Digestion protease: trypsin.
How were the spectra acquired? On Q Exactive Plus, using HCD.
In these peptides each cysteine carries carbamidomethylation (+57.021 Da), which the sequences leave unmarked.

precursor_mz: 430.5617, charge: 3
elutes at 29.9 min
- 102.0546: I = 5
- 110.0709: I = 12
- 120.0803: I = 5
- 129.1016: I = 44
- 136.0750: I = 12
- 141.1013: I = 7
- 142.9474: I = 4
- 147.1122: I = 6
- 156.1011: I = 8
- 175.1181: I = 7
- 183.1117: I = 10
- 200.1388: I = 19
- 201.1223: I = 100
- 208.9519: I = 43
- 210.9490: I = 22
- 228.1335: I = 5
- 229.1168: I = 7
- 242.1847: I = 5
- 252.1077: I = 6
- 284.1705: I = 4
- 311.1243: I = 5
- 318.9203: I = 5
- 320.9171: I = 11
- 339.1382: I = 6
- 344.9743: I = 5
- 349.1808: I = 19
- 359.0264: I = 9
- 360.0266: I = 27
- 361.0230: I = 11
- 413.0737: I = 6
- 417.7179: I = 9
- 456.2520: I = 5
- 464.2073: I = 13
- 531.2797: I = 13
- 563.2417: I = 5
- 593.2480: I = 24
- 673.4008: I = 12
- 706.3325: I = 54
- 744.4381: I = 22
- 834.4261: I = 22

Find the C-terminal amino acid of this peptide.
It is arginine (R).

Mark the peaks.
imm. E = 102.0546 | y1+ = 175.1181 | IN-CO internal = 200.1388 | a2+ = 201.1223 | IN internal = 228.1335 | b2+ = 229.1168 | LK internal = 242.1847 | y3+ = 349.1808 | y7++ = 417.7179 | y4+ = 464.2073 | y9++ = 531.2797 | y5+ = 593.2480 | y6+ = 706.3325 | y7+ = 834.4261

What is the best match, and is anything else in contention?
DINLKLEDSSR (very high)